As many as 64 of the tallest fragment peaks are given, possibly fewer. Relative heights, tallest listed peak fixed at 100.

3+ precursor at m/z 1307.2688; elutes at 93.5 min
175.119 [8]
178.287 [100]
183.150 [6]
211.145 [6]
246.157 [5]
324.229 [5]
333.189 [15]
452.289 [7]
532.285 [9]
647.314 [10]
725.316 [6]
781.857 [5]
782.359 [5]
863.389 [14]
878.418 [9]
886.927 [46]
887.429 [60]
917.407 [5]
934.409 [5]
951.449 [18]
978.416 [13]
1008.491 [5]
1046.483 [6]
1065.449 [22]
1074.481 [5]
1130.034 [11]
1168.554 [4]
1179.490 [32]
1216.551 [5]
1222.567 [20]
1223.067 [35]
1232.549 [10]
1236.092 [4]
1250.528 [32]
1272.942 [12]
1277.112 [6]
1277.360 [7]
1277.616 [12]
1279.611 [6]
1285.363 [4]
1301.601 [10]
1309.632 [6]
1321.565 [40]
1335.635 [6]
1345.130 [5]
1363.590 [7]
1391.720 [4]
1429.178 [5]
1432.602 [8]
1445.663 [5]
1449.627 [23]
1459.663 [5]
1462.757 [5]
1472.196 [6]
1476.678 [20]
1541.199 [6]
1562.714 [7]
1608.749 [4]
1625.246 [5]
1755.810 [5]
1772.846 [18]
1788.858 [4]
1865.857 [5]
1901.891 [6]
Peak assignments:
175.119	y1 +R
246.157	y2 +A
333.189	y3 +S
532.285	y5 +AQ
647.314	y6 +D
863.389	y8 +SE
978.416	y9 +D
1065.449	y10 +S
1179.490	y11 +N
1250.528	y12 +A
1321.565	y13 +A
1449.627	y14 +Q
725.316	y14^2+
1562.714	y15 +L
781.857	y15^2+
1772.846	y17 +PL
886.927	y17^2+
1901.891	y18 +E
951.449	y18^2+
1222.567	y23^2+
1445.663	y27^2+
917.407	b8
1216.551	b11 +LGE
1363.590	b12 +M[+15.9949]
1476.678	b13 +I
1432.602	y14-17
1755.810	y17-17
878.418	y17-17^2+
1301.601	prec-17^3+
183.150	internal PL-28
211.145	internal PL
324.229	internal PLL
452.289	internal PLLQ
782.359	y15^2+ isotope
887.429	y17^2+ isotope
1223.067	y23^2+ isotope
Suggested sequence: LSNDELNMLGEM[+15.9949]IGEQDIEPLLQAANSDSEDAQSAR
Certainty: moderate
Other candidates: LSNDELNM[+15.9949]LGEMIGEQDIEPLLQAANSDSEDAQSAR - very weak
Taxon: Escherichia coli

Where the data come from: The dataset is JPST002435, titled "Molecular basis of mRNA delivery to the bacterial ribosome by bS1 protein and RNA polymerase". Sampled organism(s): Escherichia coli. Recorded for this sample: fraction: peptide SEC fraction 5. Proteolytic enzyme: trypsin. How were the spectra acquired? On Orbitrap Fusion Lumos, using HCD.